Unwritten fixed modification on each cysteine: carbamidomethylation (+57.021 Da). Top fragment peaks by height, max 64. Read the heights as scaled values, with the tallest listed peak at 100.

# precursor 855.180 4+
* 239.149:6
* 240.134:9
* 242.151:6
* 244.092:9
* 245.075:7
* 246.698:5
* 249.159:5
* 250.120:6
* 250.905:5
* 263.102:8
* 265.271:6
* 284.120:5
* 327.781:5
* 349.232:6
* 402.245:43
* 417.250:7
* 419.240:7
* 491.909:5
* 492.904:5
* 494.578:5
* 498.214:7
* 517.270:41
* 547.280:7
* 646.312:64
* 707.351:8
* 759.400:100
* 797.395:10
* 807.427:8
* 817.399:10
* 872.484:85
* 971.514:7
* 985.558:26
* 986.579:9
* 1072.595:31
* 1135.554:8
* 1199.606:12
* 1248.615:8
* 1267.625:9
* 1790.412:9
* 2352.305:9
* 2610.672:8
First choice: QKDVDKEFYLFPTVFDENESLLLEDNIR selected as M+1 90%
Share of listed intensity explained: 71%; Backbone bonds with an ion: 8 of 27; Protein's organism: Homo sapiens; Precursor neutral mass: 3416.691 Da (M+1 peak); Stretches of unproven order: Q1-F11, P12-E19, N26-R28
Fragment ions: 402.245: y3 | 517.270: y4 | 646.312: y5 | 759.400: y6 | 872.484: y7 | 985.558: y8 | 1072.595: y9 | 707.351: b11 2+ | 239.149: b2-H2O | 240.134: b2-NH3 | 1248.615: b10-H2O | 797.395: b13-H2O 2+ | 244.092: int EN | 245.075: int DE | 263.102: int FD

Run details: The analysed material came from Homo sapiens. Recorded for this sample: material: colon mucosa biopsy; clinical group: rheumatoid arthritis, gastrointestinal healthy; method: label-free LC-MS/MS, Q Exactive Plus, positive DDA. Digestion: trypsin. Fragmentation mode: HCD.